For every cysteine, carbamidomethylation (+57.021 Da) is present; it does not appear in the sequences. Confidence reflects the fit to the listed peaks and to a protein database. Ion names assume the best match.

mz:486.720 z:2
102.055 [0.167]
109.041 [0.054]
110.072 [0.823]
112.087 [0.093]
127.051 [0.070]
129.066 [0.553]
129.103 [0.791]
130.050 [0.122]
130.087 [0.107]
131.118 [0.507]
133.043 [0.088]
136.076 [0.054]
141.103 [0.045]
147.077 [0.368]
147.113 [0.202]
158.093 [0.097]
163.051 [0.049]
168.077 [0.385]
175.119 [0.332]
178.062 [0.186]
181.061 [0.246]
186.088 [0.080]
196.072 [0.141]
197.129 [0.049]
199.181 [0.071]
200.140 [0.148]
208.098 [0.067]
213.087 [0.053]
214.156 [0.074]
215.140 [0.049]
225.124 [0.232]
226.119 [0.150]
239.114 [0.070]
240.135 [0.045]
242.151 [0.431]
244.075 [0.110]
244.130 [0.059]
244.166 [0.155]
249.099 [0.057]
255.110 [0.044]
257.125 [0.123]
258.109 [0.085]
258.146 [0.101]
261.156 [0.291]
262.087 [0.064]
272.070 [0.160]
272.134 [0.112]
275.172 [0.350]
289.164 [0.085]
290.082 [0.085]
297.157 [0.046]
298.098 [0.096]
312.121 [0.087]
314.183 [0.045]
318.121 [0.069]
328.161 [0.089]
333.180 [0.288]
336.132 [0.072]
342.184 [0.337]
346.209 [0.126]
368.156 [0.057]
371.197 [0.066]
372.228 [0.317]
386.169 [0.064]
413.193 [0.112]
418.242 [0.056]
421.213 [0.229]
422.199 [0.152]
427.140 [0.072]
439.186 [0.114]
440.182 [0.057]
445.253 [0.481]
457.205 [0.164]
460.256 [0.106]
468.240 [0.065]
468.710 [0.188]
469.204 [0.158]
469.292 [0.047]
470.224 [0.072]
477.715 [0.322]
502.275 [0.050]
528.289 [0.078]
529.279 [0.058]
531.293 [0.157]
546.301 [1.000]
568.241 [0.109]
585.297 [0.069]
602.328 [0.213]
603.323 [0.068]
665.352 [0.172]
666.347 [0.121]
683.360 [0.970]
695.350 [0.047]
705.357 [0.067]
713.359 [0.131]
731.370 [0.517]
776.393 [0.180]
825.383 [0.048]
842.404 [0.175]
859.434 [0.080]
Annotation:
* 102.055 = a1
* 110.072 = Imm-H
* 112.087 = Imm-R-NH3
* 130.050 = b1
* 133.043 = Imm-C(cam)
* 158.093 = y1-NH3
* 175.119 = y1
* 240.135 = int. TGV-H2O
* 258.146 = int. TGV
* 262.087 = a2
* 272.070 = b2-H2O
* 272.134 = y2-NH3
* 289.164 = y2
* 290.082 = b2
* 333.180 = y6-H2O 2+
* 342.184 = y6 2+
* 413.193 = y7-H2O 2+
* 422.199 = y7 2+
* 427.140 = b3
* 445.253 = y4
* 477.715 = precursor-H2O 2+
* 528.289 = y5-H2O
* 529.279 = y5-NH3
* 546.301 = y5
* 665.352 = y6-H2O
* 683.360 = y6
* 825.383 = y7-H2O
ID: (+42.01)-SCHTGVNR
P(correct): 90%
Competing matches: none
Mods: acetylation on the N-terminus
Molecular formula: C37H61N15O14S
Bonds covered: 6 of 7
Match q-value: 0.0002
From protein: Transferrin (692564, O97158)
Residues: 131-138
Organism: Bombyx mori
Neutral mass: 971.425 Da

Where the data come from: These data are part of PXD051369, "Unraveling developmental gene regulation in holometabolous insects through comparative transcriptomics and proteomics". Taxon: Bombyx mori. Recorded for this sample: material: whole animal; time: pupa, day 3 post-pupation; stage: pupa. Digestion protease: trypsin. Which instrument and fragmentation? Orbitrap Exploris 480 and HCD.